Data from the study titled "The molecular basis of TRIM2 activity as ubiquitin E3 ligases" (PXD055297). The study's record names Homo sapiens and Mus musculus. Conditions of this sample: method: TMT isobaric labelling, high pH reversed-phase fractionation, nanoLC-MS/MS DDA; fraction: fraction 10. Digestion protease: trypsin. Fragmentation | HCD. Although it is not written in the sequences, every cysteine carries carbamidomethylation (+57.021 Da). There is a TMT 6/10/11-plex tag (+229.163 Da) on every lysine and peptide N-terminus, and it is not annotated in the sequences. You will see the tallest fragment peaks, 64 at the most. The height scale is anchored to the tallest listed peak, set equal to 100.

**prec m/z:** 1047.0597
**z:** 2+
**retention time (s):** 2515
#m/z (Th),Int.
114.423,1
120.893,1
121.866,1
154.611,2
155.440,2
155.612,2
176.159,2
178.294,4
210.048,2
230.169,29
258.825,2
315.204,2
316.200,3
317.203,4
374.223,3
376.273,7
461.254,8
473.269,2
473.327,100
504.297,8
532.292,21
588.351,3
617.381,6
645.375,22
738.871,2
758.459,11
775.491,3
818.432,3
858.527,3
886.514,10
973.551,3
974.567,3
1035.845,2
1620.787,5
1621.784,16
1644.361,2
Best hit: SGSALLQSQSSTEDPK [99%]
PTMs: only the fixed ones
Monoisotopic mass: 2092.1054 Da
Error: -0.3 ppm
Bonds covered: 11 of 15
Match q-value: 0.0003
Observed mass: 2092.105 Da
What each peak is:
cleaved tag	230.169
b1	317.203
b2	374.223
y1	376.273
b3	461.254
y2	473.327
a4	504.297
b4	532.292
y3	588.351
a5	617.381
b5	645.375
b6	758.459
a7	858.527
b7	886.514
b8	973.551
b14	1620.787